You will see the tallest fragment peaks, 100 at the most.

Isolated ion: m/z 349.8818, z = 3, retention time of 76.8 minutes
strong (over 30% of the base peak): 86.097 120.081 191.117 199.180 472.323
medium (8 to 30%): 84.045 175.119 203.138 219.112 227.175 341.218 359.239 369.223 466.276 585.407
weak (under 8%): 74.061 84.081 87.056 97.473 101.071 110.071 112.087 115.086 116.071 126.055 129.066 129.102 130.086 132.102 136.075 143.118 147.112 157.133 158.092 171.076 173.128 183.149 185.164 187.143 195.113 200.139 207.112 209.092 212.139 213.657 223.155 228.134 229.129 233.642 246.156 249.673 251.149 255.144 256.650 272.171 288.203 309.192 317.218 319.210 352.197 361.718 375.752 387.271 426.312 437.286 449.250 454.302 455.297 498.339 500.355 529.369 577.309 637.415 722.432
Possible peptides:
1) LLNIQPPPR (prob. 99%)
Error: -0.1 ppm
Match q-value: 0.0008
Explained peaks: 84.05 -> imm. Q-NH3, 86.10 -> imm. L/I, 87.06 -> imm. N, 101.07 -> imm. Q, 112.09 -> imm. R-NH3, 158.09 -> y1-NH3, 175.12 -> y1, 195.11 -> int PP, 199.18 -> a2, 200.14 -> int LN-CO, 227.18 -> b2, 228.13 -> int LN, 233.64 -> y4^2, 255.14 -> y2-NH3, 272.17 -> y2, 341.22 -> b3, 352.20 -> y3-NH3, 369.22 -> y3, 449.25 -> y4-NH3, 454.30 -> b4, 466.28 -> y4, 577.31 -> y5-NH3

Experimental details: The analysed material came from Mus musculus. Sample conditions: genotype: wild type. The proteins were cleaved with trypsin. For these measurements the instrument was Q Exactive Plus and fragmentation was done by HCD.